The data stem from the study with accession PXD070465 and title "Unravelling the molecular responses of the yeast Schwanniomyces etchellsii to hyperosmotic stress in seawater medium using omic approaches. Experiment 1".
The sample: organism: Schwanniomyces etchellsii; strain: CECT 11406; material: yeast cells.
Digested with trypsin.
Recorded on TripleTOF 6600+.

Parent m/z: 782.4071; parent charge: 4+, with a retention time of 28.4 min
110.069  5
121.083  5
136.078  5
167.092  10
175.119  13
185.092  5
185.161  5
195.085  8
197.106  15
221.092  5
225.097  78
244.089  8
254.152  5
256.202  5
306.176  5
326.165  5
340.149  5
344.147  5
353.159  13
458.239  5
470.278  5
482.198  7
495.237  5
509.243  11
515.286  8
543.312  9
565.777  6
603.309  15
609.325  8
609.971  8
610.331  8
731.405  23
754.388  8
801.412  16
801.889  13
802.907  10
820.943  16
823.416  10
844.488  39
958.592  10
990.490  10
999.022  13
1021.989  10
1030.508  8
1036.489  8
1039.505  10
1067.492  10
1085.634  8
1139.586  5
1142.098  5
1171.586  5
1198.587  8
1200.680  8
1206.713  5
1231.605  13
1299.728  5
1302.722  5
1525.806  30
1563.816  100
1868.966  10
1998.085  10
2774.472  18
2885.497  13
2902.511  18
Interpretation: SHQELVEGHLKDIDPEVDQIIKAEIDR
Match confidence: confident, 99%
PTMs: none
Formula: C135H220N38O47
Bond coverage: 15 of 26
Order not shown by the fragments: S1-H2, L5-H9, D12-I13, P15-E16, Q19-I20, A23-D26
Peak labels:
m/z 110.07: imm H
m/z 175.12: y1
m/z 197.11: a2
m/z 225.10: b2
m/z 344.15: DID internal
m/z 353.16: b3
m/z 470.28: y8-H2O++
m/z 482.20: b4
m/z 509.24: b9++
m/z 543.31: y9++
m/z 565.78: b10++
m/z 603.31: y5
m/z 609.97: b16+++
m/z 731.41: y6
m/z 801.41: b14++
m/z 820.94: y14++
m/z 844.49: y7
m/z 999.02: y17++
m/z 1085.63: y9
m/z 1198.59: b21++
m/z 1200.68: y10
m/z 1299.73: y11
m/z 1525.81: y13
m/z 1563.82: precursor++
m/z 1868.97: y16
m/z 2774.47: y24
m/z 2885.50: y25-NH3
m/z 2902.51: y25